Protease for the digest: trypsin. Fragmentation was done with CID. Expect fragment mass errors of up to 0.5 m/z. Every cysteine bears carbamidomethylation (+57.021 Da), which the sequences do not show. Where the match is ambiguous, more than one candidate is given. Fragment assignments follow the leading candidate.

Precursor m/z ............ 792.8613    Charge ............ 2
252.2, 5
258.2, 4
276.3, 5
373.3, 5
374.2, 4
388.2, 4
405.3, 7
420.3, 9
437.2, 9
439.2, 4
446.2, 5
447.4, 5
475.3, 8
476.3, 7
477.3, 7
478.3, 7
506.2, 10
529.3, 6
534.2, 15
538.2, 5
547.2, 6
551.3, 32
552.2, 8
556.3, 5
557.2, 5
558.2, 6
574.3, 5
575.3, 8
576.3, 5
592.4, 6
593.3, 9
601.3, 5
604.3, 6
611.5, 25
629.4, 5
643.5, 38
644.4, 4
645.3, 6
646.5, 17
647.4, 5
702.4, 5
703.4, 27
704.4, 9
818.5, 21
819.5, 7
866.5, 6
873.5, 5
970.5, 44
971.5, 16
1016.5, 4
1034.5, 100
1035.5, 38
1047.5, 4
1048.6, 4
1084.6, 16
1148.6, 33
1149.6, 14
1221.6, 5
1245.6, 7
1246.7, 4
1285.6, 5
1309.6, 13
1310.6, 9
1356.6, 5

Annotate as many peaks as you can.
276.3 [y2 +EK]; 538.2 [y4 +M[+15.9949]D]; 866.5 [y7 +VTQ]; 1034.5 [y9 +PA]; 1148.6 [y10 +N]; 1285.6 [y11 +H]; 643.5 [y11^2]; 1356.6 [y12 +A]; 437.2 [b4]; 551.3 [b5 +N]; 818.5 [b8 +PAV]; 1047.5 [b10 +TQ]; 1309.6 [b12 +M[+15.9949]D]; 258.2 [y2-H2O]; 1016.5 [y9-H2O]; 534.2 [b5-NH3]; 702.4 [b7-NH3]; 646.5 [b12-H2O^2]; 552.2 [b5 M+1]; 819.5 [b8 M+1]; 1035.5 [y9 M+1]; 1149.6 [y10 M+1]; 1310.6 [b12 M+1]

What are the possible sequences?
MPAHNPAVTQM[+15.9949]DEK
Confidence: 99%
Runners-up: nothing close